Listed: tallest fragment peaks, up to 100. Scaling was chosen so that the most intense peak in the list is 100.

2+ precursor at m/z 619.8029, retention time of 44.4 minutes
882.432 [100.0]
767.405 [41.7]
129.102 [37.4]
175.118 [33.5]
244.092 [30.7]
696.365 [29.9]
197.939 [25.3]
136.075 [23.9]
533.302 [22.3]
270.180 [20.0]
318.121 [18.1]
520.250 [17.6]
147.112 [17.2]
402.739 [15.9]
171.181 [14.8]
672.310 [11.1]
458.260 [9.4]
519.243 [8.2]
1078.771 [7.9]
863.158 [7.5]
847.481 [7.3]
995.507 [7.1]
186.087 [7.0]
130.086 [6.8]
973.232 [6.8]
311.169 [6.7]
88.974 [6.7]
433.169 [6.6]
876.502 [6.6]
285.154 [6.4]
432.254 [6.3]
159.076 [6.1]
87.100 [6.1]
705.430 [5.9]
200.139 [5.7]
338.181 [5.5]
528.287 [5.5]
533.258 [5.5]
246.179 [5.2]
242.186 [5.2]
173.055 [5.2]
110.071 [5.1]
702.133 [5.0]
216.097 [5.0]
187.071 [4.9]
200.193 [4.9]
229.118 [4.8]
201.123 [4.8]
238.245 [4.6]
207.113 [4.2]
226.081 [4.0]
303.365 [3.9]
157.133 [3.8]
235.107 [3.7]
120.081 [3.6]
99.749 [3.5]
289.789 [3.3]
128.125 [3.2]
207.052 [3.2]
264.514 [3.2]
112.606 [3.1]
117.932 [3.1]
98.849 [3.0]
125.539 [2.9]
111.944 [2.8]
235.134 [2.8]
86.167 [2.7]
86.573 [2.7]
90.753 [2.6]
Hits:
1. GDALDAYTVASR | secure, 99%
Monoisotopic mass: 1237.5939 Da; Share of listed intensity explained: 47%; Bond coverage: 8 of 11; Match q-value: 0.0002
Identified fragments:
m/z 882.43: y8
m/z 767.41: y7
m/z 175.12: y1
m/z 244.09: b3
m/z 696.37: y6
m/z 136.08: imm. Y
m/z 533.30: y5
m/z 995.51: y9
m/z 432.25: y4
m/z 159.08: int AS
m/z 173.06: b2
m/z 216.10: a3
m/z 187.07: int DA
m/z 229.12: int LD
m/z 201.12: int TV
m/z 207.11: int AY-28
m/z 226.08: b3-18
m/z 235.11: int AY

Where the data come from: Sample organism: Schistosoma mansoni. Recorded for this sample: material: esophageal fragment of adult worm; time: adult, 45 days after mouse infection. The proteins underwent trypsin digestion. Source instrument: Q Exactive HF.